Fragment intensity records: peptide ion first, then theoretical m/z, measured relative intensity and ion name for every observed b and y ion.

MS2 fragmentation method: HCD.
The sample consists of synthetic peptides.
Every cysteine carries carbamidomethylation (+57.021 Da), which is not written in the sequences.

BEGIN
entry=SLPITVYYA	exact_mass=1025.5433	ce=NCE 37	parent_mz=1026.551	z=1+
       m/e      I (%) Annotation
   201.123        100        b2+
   253.118         27        y2+
   298.176         66        b3+
   411.260         62        b4+
   512.308          9        b5+
END

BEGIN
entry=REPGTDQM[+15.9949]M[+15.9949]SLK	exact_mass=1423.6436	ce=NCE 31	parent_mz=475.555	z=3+
       m/e      I (%) Annotation
   147.113         51        y1+
   192.106          4       b3++
   220.616          5       b4++
   260.197         15        y2+
   271.140          8       b5++
   286.151        100        b2+
   321.153          4       y5++
   328.654          8       b6++
   347.229         26        y3+
   383.204          3        b3+
   385.183         11       y6++
   392.683          5       b7++
   440.225         91        b4+
   442.696          6       y7++
   466.201          8       b8++
   493.220          3       y8++
   494.264         42        y4+
   539.718          2       b9++
   541.273         48        b5+
   570.257          3      y10++
   641.300         44        y5+
   656.300         56        b6+
   769.358         18        y6+
   784.358         14        b7+
   884.385         12        y7+
   931.394          5        b8+
   985.433          1        y8+
END

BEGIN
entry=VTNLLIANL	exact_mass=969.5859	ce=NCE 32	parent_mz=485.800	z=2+
       m/e      I (%) Annotation
   132.102         97        y1+
   201.123         34        b2+
   246.145         69        y2+
   315.166         73        b3+
   317.182         26        y3+
   428.250        100        b4+
   541.334         82        b5+
   654.419         27        b6+
END

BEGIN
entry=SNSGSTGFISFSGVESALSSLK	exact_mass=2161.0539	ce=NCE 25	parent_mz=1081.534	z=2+
       m/e      I (%) Annotation
   147.113          6        y1+
   260.197          5        y2+
   347.229         16        y3+
   433.168          4        b5+
   434.261         17        y4+
   534.215          4        b6+
   547.345         10        y5+
   618.382          7        y6+
   705.414         10        y7+
   738.305         15        b8+
   834.457         10        y8+
   851.389         16        b9+
   865.454          6      y17++
   937.481          5      y19++
   938.421          9       b10+
   980.997          6      y20++
   990.547         26       y10+
  1077.579         40       y11+
  1224.647         30       y12+
  1311.679        100       y13+
  1424.763         46       y14+
  1571.832         10       y15+
  1628.853         22       y16+
  1729.901          8       y17+
END

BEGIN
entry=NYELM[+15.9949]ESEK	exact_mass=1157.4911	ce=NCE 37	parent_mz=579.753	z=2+
       m/e      I (%) Annotation
   147.113         41        y1+
   276.155         26        y2+
   278.114         53        b2+
   320.136          3       y5++
   363.187        100        y3+
   376.678          3       y6++
   407.156         39        b3+
   441.200          5       y7++
   492.230         67        y4+
   639.265         63        y5+
   752.349         82        y6+
   881.392         67        y7+
  1044.455          5        y8+
END